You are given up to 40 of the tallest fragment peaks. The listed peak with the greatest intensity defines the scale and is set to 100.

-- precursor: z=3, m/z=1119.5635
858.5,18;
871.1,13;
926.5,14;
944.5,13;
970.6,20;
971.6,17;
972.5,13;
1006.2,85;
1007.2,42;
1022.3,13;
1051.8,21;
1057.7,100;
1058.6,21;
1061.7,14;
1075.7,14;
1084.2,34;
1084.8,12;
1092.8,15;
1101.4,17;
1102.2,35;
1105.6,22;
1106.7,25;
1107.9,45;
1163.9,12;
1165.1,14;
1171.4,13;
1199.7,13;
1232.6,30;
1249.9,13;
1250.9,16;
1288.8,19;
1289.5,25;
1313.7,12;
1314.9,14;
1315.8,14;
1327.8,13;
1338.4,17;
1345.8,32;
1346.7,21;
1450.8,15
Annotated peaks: 858.5 is y8; 971.6 is y9; 1199.7 is y11; 1313.7 is y12; 1450.8 is y13; 1006.2 is y19(2+); 1163.9 is y22(2+); 1232.6 is y23(2+); 1288.8 is y24(2+); 1338.4 is y25(2+); 1345.8 is b12; 1022.3 is b19(2+); 1249.9 is b23(2+); 944.5 is b18-H2O(2+); 972.5 is y9 iso1; 1346.7 is b12 iso1
Top candidate: ADKDNHVLHVTDTGIGMTHNDLINNLGTIAR via the M+1 peak 50%; ADKDN(+0.98)HVLHVTDTGIGMTHNDLINNLGTIAR 25%; something unlisted 25%
Measured neutral mass: 3355.669 Da (M+1 peak)

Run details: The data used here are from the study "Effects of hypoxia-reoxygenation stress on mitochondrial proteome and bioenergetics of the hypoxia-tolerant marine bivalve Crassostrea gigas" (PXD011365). The sample originates from Magallana gigas. Sample conditions: material: gill mitochondria; extract: phosphoprotein-enriched mitochondrial proteins. The peptides result from digestion with trypsin. Low-resolution MS/MS; allow 0.5 m/z on fragment masses.